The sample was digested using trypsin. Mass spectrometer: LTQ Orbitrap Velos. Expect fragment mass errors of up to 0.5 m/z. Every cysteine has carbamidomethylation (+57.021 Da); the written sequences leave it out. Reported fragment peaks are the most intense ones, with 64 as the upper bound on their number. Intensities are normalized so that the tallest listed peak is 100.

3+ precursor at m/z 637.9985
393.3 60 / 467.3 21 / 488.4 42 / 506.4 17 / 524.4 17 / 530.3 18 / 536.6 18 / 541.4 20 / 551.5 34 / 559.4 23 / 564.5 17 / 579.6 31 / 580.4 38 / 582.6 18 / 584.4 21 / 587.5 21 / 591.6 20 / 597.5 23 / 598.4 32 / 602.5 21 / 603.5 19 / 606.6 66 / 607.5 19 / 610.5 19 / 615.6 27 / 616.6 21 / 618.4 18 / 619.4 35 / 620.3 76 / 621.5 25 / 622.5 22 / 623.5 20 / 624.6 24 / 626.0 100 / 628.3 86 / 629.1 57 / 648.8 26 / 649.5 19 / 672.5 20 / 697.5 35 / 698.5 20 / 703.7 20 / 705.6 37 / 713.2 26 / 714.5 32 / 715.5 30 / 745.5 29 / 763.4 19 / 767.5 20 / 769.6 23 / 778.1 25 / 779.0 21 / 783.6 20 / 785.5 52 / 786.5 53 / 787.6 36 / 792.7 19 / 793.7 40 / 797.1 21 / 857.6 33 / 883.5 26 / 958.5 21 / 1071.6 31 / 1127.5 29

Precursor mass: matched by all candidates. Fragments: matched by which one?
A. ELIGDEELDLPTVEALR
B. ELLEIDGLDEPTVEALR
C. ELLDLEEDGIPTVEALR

Chosen: B (ELLEIDGLDEPTVEALR). Ion types: b and y; matched: 8 for A, 10 for B and 8 for C.

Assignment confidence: near certain, 99%
Ions assigned: 393.3 (y7²⁺), 785.5 (y7), 488.4 (y4), 580.4 (b5-H2O), 714.5 (y13²⁺), 598.4 (b5), 1127.5 (b10), 713.2 (b13²⁺ or b6), 883.5 (b8), 587.5 (y5), 467.3 (b4-H2O), 767.5 (y7-H2O), 564.5 (b10²⁺)